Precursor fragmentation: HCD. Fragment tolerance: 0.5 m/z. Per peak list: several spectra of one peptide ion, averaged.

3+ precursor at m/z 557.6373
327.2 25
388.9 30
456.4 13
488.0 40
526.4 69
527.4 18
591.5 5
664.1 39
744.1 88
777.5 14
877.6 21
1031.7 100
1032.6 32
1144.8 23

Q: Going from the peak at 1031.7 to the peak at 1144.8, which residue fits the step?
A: Observed 113.1, residue mass 113.1, matched to leucine or isoleucine (L/I).

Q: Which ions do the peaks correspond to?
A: y4 = 526.4, y7 +THL = 877.6, y8++ +P = 488.0, y9 +G = 1031.7, y10 +L = 1144.8, y14++ = 744.1, b4 = 327.2, b5 +E = 456.4, y12-H2O++ = 664.1, b9-H2O++ or y6++ = 388.9

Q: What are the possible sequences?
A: SPAAEALGPTHLLHTR (confidence 99%)

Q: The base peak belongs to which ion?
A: The peak at m/z 1031.7 belongs to y9, i.e. the last 9 residues (GPTHLLHTR), charge 1+.

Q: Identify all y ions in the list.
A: y4, y7, y8, y9, y10 and y14.

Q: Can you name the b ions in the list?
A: b4 and b5.